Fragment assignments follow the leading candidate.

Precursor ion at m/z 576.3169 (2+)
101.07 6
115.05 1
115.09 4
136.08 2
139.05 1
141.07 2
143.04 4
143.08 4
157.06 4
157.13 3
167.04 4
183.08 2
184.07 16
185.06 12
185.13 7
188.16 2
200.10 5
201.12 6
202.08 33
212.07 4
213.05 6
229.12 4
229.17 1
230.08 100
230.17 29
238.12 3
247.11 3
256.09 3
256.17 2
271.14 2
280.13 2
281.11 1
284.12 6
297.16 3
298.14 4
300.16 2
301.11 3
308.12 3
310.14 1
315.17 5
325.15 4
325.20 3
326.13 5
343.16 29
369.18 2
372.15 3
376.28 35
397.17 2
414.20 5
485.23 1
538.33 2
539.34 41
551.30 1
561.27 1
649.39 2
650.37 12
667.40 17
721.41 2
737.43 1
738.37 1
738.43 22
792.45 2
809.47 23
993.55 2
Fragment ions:
376.28,y1+ +K(tmt)
539.34,y2+ +Y
667.40,y3+ +Q
738.43,y4+ +A
809.47,y5+ +A
230.08,b2+ +ND
343.16,b3+ +I
414.20,b4+ +A
485.23,b5+ +A
649.39,y3-H2O+
650.37,y3-NH3+
721.41,y4-NH3+
792.45,y5-NH3+
212.07,b2-H2O+
213.05,b2-NH3+
325.15,b3-H2O+
326.13,b3-NH3+
397.17,b4-NH3+
202.08,a2+
315.17,a3+
115.09,int AA-CO
143.08,int AA
157.13,int IA-CO
185.13,int IA
200.10,int AQ
201.12,int DI-CO
229.12,int DI
256.17,int IAA
271.14,int AAQ
300.16,int DIA
101.07,imm(Q)
136.08,imm(Y)
230.17,cleaved tag
Interpretation: NDIAAQYK(tmt) [high, 99%]
PTMs: a TMT 6/10/11-plex tag on K8 | Theoretical neutral mass: 1150.6185 Da | Matched intensity: 82% | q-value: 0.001 | Protein: Myoglobin (MB, P02170) | Taxon: Oryctolagus cuniculus | Observed mass: 1150.619 Da

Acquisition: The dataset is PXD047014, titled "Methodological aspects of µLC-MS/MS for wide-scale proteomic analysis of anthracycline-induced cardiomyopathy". organism=Oryctolagus cuniculus. The study tests whether microflow LC-MS/MS can replace nanoflow LC-MS/MS for deep TMT-based proteomics, applied to rabbit left ventricular myocardium from severe daunorubicin-induced cardiomyopathy. Three daunorubicin-treated and three saline control rabbits were TMT-labelled, pooled, and analysed after 1D or 2D (high-pH fractionation) separation. Experimental condition: strain: New Zealand White; material: left ventricular myocardium; tmt channels: daunorubicin-treated and saline control, 3 animals each. Protease: trypsin. Peptides were fragmented with HCD and the spectra were recorded on Q Exactive.